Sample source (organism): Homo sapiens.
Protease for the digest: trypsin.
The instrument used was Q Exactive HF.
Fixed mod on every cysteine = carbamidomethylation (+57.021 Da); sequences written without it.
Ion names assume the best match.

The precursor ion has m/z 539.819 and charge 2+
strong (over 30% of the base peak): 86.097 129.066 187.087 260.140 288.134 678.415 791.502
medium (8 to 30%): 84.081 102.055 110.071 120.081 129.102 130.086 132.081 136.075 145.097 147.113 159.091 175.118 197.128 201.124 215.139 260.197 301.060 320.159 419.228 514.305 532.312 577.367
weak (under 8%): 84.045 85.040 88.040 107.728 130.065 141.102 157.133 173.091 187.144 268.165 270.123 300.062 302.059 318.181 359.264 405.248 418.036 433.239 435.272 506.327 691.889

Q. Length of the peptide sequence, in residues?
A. 9 residues.

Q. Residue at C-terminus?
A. Lysine (K).

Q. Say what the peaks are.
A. 147.113 [y1 +K] | 260.197 [y2 +L] | 359.264 [y3 +V] | 506.327 [y4 +F] | 577.367 [y5 +A] | 678.415 [y6 +T] | 791.502 [y7 +L] | 288.134 [b2 +TW] | 129.102 [y1-H2O] | 130.086 [y1-NH3] | 270.123 [b2-H2O] | 260.140 [a2] | 145.097 [internal TA-CO] | 173.091 [internal TA] | 187.144 [internal LT-CO] | 197.128 [internal LT-H2O] | 215.139 [internal LT] | 318.181 [internal AFV] | 320.159 [internal TAF] | 419.228 [internal TAFV] | 84.081 [imm. K-NH3] | 86.097 [imm. L/I] | 120.081 [imm. F] | 159.091 [imm. W]

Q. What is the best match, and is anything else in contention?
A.
1. TWLTAFVLK 99%

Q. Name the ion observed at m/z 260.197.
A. m/z 260.197 represents y2, namely the last 2 residues (LK), charge 1+.